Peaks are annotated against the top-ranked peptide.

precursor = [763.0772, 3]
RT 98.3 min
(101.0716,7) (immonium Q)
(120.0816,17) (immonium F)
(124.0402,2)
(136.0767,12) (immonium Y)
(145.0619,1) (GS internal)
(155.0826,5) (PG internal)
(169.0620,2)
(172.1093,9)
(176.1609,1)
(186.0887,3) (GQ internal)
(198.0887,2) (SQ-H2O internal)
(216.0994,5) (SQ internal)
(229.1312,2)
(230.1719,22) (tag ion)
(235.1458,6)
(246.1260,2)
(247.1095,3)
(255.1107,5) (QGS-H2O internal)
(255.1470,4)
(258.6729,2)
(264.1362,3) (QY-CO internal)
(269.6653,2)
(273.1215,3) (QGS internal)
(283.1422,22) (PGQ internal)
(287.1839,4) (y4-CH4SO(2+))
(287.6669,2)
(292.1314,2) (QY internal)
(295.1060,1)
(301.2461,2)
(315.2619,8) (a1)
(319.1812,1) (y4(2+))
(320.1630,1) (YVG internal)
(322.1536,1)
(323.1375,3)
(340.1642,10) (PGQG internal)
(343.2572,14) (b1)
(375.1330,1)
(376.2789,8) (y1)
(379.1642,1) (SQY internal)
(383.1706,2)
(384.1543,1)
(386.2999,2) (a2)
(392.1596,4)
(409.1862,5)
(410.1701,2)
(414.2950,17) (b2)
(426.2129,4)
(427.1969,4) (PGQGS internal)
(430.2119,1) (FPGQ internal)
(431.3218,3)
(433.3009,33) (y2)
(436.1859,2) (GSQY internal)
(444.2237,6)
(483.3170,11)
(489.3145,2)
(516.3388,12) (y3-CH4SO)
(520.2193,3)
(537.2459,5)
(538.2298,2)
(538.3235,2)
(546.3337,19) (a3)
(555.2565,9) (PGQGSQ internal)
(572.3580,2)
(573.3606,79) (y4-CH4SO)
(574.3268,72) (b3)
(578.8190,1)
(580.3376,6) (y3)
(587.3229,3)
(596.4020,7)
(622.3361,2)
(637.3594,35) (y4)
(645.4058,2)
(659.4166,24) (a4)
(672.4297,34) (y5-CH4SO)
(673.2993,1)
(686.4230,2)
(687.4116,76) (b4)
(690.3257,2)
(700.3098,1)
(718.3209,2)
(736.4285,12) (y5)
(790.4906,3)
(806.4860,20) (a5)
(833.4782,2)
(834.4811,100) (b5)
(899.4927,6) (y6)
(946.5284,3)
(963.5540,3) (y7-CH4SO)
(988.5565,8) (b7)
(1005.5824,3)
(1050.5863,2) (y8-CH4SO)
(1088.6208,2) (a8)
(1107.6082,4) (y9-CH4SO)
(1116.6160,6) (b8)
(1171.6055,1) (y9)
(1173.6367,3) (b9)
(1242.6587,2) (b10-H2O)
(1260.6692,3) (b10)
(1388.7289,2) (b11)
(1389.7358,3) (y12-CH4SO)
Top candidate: [TMT6plex]-IAC[Carbamidomethyl]IFPGQGSQYVGM[Oxidation]GK[TMT6plex], 0.99
Modified residues: a TMT 6/10/11-plex tag on the N-terminus, carbamidomethylation on C3, oxidation on M15 and a TMT 6/10/11-plex tag on K17
Chemical formula: C96[13C]8H165N23[15N]2O28S2
Error: +8.4 ppm
Matched intensity: 85%
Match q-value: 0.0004
Protein's organism: Desulfitobacterium hafniense
Residues the ladder does not order: P6-G7

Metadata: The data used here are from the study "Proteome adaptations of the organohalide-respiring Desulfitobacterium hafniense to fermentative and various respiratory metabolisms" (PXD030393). The sample under study is from Desulfitobacterium hafniense DCB-2. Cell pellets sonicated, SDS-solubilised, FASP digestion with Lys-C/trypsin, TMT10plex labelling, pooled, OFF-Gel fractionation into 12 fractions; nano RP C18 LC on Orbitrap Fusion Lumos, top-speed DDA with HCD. Sample conditions: strain: DCB-2; material: cells; extract: OFF-Gel peptide fraction; fraction: 12. Enzyme used for proteolysis: trypsin. The measurements used Orbitrap Fusion Lumos as the mass spectrometer and HCD for fragmentation.